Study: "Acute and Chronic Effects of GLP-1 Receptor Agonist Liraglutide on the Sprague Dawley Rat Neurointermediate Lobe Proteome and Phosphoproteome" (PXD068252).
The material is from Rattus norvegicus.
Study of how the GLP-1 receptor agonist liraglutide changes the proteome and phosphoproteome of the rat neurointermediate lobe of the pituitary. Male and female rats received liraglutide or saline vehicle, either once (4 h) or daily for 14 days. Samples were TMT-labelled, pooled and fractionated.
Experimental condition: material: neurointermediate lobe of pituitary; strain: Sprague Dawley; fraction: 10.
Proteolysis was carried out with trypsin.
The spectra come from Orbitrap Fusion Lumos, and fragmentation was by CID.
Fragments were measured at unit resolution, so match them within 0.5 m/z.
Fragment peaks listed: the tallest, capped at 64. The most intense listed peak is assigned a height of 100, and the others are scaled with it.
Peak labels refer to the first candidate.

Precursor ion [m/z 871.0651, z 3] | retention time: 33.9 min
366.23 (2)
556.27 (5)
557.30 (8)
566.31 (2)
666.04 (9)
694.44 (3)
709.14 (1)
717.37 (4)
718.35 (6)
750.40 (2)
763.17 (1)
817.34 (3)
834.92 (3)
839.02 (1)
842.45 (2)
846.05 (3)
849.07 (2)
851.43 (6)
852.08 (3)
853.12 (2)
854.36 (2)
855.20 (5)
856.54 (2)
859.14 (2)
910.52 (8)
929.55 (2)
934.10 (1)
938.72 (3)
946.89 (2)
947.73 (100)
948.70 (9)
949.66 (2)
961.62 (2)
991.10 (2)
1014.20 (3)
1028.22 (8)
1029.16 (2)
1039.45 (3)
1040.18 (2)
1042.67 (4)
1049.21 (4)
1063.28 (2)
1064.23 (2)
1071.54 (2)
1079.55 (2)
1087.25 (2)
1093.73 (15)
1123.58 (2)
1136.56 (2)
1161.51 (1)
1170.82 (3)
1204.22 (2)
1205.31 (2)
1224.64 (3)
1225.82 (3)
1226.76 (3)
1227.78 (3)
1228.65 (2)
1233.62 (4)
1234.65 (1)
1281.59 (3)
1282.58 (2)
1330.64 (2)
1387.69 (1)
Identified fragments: 557.30 is y5, 717.37 is y6, 1079.55 is y10, 1136.56 is y11, 1233.62 is y12, 1330.64 is y13, 666.04 is y13^2+, 1387.69 is y14, 694.44 is y14^2+, 851.43 is y17^2+, 566.31 is b3, 910.52 is b6, 1224.64 is b9, 1281.59 is b10, 947.73 is b17^2+, 1028.22 is b18^2+, 834.92 is b15-H2O^2+, 1234.65 is y12 13C, 1282.58 is b10 13C
Proposed sequence: [TMTpro]-SSSPSC[Carbamidomethyl]PGC[Carbamidomethyl]GPPGPGAHC[Carbamidomethyl]PSTPR (0.99)
Precursor mass error: +1.4 ppm
Bond coverage: 9 of 22
Source protein: 5'-nucleotidase domain-containing protein 2 (Nt5dc2, Q6Q0N3)
Residues: 26-48
Peptide ends: one end was not made by the enzyme
Stretches of unproven order: S1-S3, P4-C6, P7-C9, P14-H17, P19-R23